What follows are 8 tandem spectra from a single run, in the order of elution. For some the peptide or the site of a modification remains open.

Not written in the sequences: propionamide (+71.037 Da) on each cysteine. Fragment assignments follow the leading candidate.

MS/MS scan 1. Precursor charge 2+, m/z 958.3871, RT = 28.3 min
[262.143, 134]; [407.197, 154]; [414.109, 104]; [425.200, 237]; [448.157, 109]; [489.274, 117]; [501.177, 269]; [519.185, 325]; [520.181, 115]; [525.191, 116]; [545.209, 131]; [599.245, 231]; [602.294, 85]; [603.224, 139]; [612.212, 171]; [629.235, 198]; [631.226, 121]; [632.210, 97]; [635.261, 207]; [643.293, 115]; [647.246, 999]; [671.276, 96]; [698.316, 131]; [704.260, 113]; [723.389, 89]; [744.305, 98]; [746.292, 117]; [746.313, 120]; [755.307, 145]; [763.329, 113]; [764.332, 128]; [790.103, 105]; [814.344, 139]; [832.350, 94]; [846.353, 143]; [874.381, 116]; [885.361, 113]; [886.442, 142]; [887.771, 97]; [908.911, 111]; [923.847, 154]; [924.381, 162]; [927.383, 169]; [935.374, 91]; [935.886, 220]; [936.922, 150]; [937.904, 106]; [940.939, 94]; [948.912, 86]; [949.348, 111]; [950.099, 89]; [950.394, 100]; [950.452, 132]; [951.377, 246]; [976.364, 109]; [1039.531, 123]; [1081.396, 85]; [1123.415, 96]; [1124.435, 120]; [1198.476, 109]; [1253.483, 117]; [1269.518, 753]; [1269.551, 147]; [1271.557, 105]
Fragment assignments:
y2 +DK	262.14
y3 +Y	425.20
y4 +C	599.25
y5 +V	698.32
y10	1269.52
y10²⁺	635.26
y12²⁺ +QQ	763.33
b4	519.19
b5 +Q	647.25
b6 +P	744.31
y3-H2O	407.20
y7-NH3	924.38
b4-H2O	501.18
b5-H2O	629.24
int. PGCENV	671.28
Sequences that fit: {"CN(+0.98)TQQPGCENVCYDK": "75%", "CNTQ(+0.98)QPGCENVCYDK": "20%"}

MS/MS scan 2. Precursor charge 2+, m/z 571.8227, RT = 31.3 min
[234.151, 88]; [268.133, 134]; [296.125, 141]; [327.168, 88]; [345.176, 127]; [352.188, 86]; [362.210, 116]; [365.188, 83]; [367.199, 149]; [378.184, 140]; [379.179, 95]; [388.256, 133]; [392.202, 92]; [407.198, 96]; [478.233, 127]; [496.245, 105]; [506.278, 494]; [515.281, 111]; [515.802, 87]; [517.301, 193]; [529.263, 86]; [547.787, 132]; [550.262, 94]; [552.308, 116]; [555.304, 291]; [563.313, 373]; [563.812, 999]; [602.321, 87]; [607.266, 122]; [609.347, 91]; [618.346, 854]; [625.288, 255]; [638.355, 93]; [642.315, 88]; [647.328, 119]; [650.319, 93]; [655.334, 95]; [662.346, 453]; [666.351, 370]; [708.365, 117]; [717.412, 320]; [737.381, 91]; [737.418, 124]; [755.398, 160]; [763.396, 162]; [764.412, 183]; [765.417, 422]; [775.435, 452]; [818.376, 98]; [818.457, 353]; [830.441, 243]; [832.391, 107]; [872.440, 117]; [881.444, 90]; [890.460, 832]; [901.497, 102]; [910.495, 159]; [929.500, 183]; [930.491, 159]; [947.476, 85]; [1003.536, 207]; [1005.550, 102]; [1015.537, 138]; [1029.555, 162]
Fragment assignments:
y3 +LQK	388.26
y4 +E	517.30
y5 +T	618.35
y6 +V	717.41
y7 +T	818.46
y8 +T(-18.01)	901.50
y9 +Q	1029.56
y9²⁺	515.28
b7	755.40
y9-H2O²⁺	506.28
b7-H2O	737.38
p-NH3²⁺	563.31
Sequences that fit: {"IQT(-18.01)TVTELQK": "85%"}
Share of listed intensity explained: 26% | Residues whose order the peaks leave open: L8-K10

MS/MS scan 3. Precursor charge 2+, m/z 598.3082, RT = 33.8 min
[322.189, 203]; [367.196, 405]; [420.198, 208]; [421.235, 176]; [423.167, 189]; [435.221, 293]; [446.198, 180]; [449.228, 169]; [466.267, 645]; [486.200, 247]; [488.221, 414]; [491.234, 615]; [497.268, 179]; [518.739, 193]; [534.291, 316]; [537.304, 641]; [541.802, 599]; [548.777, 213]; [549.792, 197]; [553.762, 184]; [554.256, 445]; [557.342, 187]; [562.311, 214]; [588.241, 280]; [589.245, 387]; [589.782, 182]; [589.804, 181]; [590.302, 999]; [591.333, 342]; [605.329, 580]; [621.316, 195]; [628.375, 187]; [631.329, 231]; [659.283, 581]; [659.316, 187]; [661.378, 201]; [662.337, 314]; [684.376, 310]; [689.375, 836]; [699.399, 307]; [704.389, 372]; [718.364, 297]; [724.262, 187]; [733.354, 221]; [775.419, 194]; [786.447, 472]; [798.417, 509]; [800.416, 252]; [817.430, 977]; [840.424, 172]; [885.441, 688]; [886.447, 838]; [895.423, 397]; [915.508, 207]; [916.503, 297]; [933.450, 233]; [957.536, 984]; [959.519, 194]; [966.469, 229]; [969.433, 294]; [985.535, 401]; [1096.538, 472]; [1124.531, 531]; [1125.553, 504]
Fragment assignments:
y3 +GYK	367.20
y4 +V	466.27
y5 +A	537.30
y6 +F	684.38
y7 +N	798.42
y8 +S	885.44
y10 +T(-18.01)Q	1096.54
y10²⁺	548.78
b6	659.32
b9 +AVG	886.45
p-NH3²⁺	589.80
Sequences that fit: {"VT(-18.01)QSNFAVGYK": "85%"}
Share of listed intensity explained: 22% | Residues whose order the peaks leave open: T2-Q3, Y10-K11

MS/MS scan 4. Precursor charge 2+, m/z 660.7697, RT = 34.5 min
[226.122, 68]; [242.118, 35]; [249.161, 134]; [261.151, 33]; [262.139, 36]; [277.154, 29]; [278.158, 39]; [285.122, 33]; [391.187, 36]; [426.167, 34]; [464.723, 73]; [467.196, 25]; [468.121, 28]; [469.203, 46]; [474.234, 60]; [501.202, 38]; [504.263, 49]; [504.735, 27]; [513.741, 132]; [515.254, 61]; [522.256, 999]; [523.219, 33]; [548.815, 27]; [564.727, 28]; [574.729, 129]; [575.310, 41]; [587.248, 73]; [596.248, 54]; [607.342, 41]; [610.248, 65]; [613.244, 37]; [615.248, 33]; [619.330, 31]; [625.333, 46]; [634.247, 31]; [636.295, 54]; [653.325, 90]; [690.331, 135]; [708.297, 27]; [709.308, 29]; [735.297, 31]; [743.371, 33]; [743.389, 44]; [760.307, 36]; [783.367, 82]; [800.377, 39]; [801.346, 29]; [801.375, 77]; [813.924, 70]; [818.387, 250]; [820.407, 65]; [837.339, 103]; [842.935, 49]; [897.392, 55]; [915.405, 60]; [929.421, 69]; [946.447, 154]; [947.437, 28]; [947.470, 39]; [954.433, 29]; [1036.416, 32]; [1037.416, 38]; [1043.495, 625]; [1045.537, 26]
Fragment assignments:
y2 +HE	285.12
y5 +FFE	708.30
y6 +E	837.34
y8²⁺ +CH	574.73
y9²⁺ +A	610.25
b5	613.24
b6 +F	760.31
b8 +FE	1036.42
b9²⁺ +H	587.25
b8 13C	1037.42
Sequences that fit: {"TACHEFFEHE": "85%"}
Share of listed intensity explained: 11% | Termini: one end was not made by the enzyme | Residues whose order the peaks leave open: C3-H4, F7-E8

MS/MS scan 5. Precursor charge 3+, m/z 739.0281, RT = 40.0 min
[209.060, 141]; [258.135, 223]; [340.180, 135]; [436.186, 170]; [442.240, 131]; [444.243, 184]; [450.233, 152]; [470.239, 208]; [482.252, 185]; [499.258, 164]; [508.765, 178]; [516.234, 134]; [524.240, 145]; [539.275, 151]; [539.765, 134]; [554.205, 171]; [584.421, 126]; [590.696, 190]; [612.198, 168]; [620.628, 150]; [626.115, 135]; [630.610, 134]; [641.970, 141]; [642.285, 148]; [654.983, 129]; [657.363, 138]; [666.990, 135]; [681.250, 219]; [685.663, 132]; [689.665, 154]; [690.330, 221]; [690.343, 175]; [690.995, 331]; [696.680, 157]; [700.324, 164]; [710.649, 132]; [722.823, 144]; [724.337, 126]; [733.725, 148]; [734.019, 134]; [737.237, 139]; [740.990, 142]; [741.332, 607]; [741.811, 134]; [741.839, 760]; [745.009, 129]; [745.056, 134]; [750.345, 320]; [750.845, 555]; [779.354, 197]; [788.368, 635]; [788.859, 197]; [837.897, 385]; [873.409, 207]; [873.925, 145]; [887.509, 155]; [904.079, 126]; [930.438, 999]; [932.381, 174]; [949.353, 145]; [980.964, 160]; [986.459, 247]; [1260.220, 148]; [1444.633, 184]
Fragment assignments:
y5	539.28
y14²⁺	788.37
y15²⁺ +V	837.90
y16²⁺ +A	873.41
y17²⁺ +N	930.44
b5	470.24
y13-NH3	1444.63
y13-NH3²⁺	722.82
y14-H2O²⁺	779.35
b6-NH3	524.24
a5	442.24
Sequences that fit: {"GAQVNAVNQN(+0.98)GCTPLHYAASK": "55%", "GAQVNAVN(+0.98)QNGCTPLHYAASK": "15%"}

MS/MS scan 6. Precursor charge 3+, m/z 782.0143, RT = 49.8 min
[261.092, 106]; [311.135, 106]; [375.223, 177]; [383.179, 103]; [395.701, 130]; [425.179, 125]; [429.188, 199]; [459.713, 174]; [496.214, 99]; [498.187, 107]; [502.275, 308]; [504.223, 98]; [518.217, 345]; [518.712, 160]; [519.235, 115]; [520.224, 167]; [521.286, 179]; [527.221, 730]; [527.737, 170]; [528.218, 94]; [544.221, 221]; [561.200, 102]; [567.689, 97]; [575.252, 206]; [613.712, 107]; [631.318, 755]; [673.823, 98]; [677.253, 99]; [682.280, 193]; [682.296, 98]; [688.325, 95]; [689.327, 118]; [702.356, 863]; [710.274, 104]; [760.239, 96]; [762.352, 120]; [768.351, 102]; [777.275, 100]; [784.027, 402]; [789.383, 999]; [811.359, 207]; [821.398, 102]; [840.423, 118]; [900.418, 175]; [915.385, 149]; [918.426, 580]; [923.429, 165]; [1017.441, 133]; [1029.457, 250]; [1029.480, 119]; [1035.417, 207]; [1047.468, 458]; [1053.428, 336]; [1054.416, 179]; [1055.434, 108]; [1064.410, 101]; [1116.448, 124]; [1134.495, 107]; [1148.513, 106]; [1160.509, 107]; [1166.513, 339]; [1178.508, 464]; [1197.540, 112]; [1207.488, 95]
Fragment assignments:
y4	502.28
y5 +E	631.32
y6 +A	702.36
y7 +S	789.38
y8 +E	918.43
y8²⁺	459.71
y9 +E	1047.47
y10 +M	1178.51
b6	710.27
b9 +QNT	1053.43
b10 +L	1166.51
y8-H2O	900.42
y9-H2O	1029.46
b4-H2O	520.22
b9-H2O	1035.42
int. ME	261.09
Sequences that fit: {"LYSCGDQNTLMEESAEQAQR": "90%"}
Share of listed intensity explained: 47% | Termini: one end was not made by the enzyme | Residues whose order the peaks leave open: L1-D6, Q7-T9, Q17-R20

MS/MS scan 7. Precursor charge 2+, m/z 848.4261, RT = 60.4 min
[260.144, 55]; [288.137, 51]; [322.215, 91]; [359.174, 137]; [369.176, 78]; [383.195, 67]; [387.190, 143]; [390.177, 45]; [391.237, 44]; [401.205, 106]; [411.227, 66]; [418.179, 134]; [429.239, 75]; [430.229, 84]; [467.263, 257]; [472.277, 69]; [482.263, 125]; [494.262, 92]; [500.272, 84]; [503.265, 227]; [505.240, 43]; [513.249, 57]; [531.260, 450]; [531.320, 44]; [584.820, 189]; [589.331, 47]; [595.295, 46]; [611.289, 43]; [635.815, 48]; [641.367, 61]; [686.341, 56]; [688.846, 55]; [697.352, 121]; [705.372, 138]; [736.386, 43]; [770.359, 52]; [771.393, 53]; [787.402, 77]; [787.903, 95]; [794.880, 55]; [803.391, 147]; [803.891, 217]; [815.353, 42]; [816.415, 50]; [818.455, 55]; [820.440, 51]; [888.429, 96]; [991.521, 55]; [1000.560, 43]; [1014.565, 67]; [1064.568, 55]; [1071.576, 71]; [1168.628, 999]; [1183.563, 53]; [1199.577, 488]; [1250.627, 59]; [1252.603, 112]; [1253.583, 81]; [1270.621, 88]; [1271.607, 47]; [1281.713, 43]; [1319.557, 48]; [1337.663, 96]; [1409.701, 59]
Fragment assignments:
y5	531.32
y7 +SS	705.37
y8 +I	818.46
y10 +VM(+15.99)	1064.57
y12 +GE	1250.63
y13 +S	1337.66
b2 +CL	288.14
b3 +A	359.17
y4-NH3	401.21
y10-CH4SO	1000.56
a2	260.14
p-CH4SO²⁺	816.42
Sequences that fit: {"CLASGEVM(+15.99)ISSLGDVK": "85%"}
Share of listed intensity explained: 13% | Termini: one end was not made by the enzyme | Residues whose order the peaks leave open: C1-L2, G5-E6, V7-M8, L12-K16

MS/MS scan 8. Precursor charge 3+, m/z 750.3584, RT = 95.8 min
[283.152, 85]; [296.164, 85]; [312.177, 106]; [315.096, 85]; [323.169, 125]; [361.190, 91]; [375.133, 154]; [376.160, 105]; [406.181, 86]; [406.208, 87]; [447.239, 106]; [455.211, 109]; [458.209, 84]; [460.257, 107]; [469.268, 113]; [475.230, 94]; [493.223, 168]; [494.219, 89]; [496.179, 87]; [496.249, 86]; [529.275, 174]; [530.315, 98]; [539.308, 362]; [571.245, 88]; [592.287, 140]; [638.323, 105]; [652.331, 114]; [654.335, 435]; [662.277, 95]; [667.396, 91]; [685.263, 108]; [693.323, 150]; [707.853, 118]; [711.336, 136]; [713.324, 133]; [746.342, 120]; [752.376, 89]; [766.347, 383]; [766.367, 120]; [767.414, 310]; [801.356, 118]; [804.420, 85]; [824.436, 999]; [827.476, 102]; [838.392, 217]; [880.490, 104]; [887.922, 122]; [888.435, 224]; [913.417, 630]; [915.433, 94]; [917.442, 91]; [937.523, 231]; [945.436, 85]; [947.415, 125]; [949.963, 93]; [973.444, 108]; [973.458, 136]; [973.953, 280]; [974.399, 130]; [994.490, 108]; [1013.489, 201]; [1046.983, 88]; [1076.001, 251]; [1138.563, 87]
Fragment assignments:
y2 +HR	312.18
y4 +NI	539.31
y5 +D	654.34
y6 +L	767.41
y7 +G	824.44
y8 +L	937.52
y8²⁺	469.27
y13²⁺	838.39
y14²⁺ +V	887.92
y16²⁺ +GN	973.46
y17²⁺ +F	1046.98
b4	361.19
b5 +N	475.23
b9	947.42
y8-H2O²⁺	460.26
y9-NH3	1138.56
y11-NH3²⁺	707.85
b5-NH3	458.21
b8-NH3	801.36
a5	447.24
int. GFGN	376.16
y16²⁺ 13C	973.95
Sequences that fit: {"VGFGNVEDEFW(+31.99)LGLDNIHR": "90%"}
Share of listed intensity explained: 44% | Residues whose order the peaks leave open: V1-G2, E7-E9, F10-W11, N16-I17, H18-R19

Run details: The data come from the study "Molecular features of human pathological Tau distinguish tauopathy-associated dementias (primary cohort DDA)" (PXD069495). The sample was sourced from Homo sapiens. Sample details: material: cerebral cortex; clinical group: chronic traumatic encephalopathy; extract: sarkosyl-insoluble fraction. Proteins were cut into peptides with trypsin. The measurements were made on timsTOF Pro.